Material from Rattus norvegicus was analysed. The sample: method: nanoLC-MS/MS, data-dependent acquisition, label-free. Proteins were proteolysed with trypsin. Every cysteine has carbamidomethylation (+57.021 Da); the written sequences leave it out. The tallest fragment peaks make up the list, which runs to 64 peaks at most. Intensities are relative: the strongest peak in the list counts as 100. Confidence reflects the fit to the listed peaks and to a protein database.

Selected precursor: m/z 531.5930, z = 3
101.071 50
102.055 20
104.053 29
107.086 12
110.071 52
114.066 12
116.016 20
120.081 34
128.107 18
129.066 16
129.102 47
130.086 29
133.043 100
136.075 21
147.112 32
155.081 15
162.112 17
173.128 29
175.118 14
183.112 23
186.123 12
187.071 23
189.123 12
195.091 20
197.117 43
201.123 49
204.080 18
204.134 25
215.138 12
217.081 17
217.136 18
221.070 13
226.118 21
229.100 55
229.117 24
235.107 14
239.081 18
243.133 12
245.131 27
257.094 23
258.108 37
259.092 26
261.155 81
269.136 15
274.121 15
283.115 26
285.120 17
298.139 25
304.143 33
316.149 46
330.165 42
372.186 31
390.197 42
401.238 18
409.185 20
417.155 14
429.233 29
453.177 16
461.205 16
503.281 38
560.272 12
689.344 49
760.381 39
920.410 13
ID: VTDLMLCAGELEGGK
Estimated probability: 99%
Could also be: -
Error: -0.9 ppm | Share of listed intensity explained: 52%
Peak annotations:
101.071 50 ?
102.055 20 immonium E
104.053 29 immonium M
107.086 12 ?
110.071 52 ?
114.066 12 ?
116.016 20 ?
120.081 34 ?
128.107 18 ?
129.066 16 ?
129.102 47 y1-H2O
130.086 29 y1-NH3
133.043 100 immonium C(cam)
136.075 21 ?
147.112 32 y1
155.081 15 ?
162.112 17 ?
173.128 29 a2
175.118 14 ?
183.112 23 b2-H2O
186.123 12 y2-H2O
187.071 23 ?
189.123 12 ?
195.091 20 ?
197.117 43 ?
201.123 49 b2
204.080 18 ?
204.134 25 y2
215.138 12 ?
217.081 17 ?
217.136 18 ?
221.070 13 ?
226.118 21 ?
229.100 55 ?
229.117 24 ?
235.107 14 ?
239.081 18 ?
243.133 12 ?
245.131 27 ?
257.094 23 ?
258.108 37 internal AGE
259.092 26 ?
261.155 81 y3
269.136 15 ?
274.121 15 ?
283.115 26 ?
285.120 17 ?
298.139 25 b3-H2O
304.143 33 ?
316.149 46 b3
330.165 42 internal TDL
372.186 31 y4-H2O
390.197 42 y4
401.238 18 a4
409.185 20 ?
417.155 14 ?
429.233 29 b4
453.177 16 ?
461.205 16 internal TDLM
503.281 38 y5
560.272 12 b5
689.344 49 y7
760.381 39 y8
920.410 13 y9